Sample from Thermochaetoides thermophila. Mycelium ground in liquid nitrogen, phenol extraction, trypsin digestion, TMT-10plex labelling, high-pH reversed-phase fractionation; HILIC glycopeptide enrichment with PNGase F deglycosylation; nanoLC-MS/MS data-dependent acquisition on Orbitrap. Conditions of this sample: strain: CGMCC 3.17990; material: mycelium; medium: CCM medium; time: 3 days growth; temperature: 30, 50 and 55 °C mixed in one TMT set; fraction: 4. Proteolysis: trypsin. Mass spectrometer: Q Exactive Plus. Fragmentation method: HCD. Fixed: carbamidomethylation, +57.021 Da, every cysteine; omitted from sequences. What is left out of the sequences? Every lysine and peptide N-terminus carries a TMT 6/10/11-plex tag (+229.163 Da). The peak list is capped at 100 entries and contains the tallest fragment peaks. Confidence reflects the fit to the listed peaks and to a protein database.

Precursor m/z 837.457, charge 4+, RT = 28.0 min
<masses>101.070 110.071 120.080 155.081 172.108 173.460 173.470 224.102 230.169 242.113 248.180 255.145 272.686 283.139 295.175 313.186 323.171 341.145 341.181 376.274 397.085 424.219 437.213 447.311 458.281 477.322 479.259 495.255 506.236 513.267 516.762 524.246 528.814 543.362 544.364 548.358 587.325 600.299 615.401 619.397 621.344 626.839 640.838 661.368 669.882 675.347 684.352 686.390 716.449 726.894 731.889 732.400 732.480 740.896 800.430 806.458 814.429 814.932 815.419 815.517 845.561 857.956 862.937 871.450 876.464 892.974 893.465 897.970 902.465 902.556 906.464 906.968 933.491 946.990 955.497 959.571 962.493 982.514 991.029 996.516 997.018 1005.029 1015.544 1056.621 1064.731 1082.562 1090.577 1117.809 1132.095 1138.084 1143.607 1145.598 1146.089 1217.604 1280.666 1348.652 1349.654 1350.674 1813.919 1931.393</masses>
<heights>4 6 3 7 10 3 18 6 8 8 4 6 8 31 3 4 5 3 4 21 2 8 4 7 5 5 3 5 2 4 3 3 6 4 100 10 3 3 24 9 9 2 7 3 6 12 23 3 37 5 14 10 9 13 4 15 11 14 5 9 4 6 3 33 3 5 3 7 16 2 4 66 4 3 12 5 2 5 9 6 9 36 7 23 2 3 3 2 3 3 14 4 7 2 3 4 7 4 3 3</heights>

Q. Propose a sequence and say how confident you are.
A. EVEVTDLQHSIFNAPVPGQPGSVTAPAK
Confidence: high, 99%

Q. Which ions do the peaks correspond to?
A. imm. Q 101.070 | imm. H 110.071 | imm. F 120.080 | internal-PG 155.081 | internal-PGS-H2O 224.102 | whole tag 230.169 | internal-PGS 242.113 | y3(2+) 272.686 | internal-NAP 283.139 | internal-PGSV 341.181 | y1 376.274 | internal-PGQPG 437.213 | y2 447.311 | b2 458.281 | internal-PVPGQ 479.259 | internal-PGSVTA 513.267 | internal-PGQPGS 524.246 | y9(2+) 528.814 | y3 544.364 | b3 587.325 | y4 615.401 | b9(2+) 640.838 | y12-NH3(2+) 661.368 | y12(2+) 669.882 | b10-H2O(2+) 675.347 | b10(2+) 684.352 | b4 686.390 | y5 716.449 | b11-H2O(2+) 731.889 | b11(2+) 740.896 | b12(2+) 814.429 | b12(2+) iso1 814.932 | y6 815.517 | b13-NH3(2+) 862.937 | b13(2+) 871.450 | b14-H2O(2+) 897.970 | b6 902.465 | y7 902.556 | b14(2+) 906.968 | b15(2+) 955.497 | y8 959.571 | b16-NH3(2+) 996.516 | b16-NH3(2+) iso1 997.018 | b16(2+) 1005.029 | b7 1015.544 | y9 1056.621 | b8 1143.607 | b19(2+) 1146.089 | b9 1280.666 | b10-NH3 1350.674

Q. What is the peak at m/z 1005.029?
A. m/z 1005.029 corresponds to b16(2+), i.e. the first 16 residues (EVEVTDLQHSIFNAPV), charge 2+.

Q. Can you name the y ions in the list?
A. y1, y2, y3, y4, y5, y6, y7, y8, y9 and y12.

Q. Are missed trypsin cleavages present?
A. No site was missed.